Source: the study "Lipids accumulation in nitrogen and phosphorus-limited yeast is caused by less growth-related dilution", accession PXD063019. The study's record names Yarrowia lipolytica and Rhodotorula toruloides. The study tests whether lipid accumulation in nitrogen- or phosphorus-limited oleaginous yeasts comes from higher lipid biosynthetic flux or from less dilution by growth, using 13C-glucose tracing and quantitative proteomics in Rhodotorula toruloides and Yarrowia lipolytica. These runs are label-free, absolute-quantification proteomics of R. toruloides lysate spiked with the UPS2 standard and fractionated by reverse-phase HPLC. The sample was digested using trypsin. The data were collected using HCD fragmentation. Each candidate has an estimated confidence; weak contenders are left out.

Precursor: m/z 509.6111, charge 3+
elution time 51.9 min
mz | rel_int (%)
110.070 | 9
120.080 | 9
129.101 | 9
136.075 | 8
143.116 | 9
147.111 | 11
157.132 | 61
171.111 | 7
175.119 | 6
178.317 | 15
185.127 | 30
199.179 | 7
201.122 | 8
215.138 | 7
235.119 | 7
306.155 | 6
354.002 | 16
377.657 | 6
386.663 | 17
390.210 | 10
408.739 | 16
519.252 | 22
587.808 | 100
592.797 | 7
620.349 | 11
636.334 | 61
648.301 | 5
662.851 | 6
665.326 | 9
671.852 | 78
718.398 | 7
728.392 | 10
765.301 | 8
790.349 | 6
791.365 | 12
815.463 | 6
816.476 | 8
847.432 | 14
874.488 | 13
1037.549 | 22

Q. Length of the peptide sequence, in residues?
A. 14 residues in total.

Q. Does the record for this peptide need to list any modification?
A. No, there is none to report.

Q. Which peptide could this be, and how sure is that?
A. ALAPHYEEAATILK
Estimated confidence: 99%

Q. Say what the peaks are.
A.
* 110.070 = imm(H)
* 129.101 = y1-H2O
* 136.075 = imm(Y)
* 147.111 = y1
* 157.132 = a2
* 185.127 = b2
* 215.138 = TI internal
* 235.119 = PH internal
* 306.155 = APH internal
* 587.808 = y10++
* 636.334 = y11++
* 662.851 = y12-H2O++
* 671.852 = y12++
* 728.392 = y13++
* 874.488 = y8
* 1037.549 = y9

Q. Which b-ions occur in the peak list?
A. b2.

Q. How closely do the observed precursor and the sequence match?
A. m/z calculated: 509.6120. Resulting error: -1.7 ppm.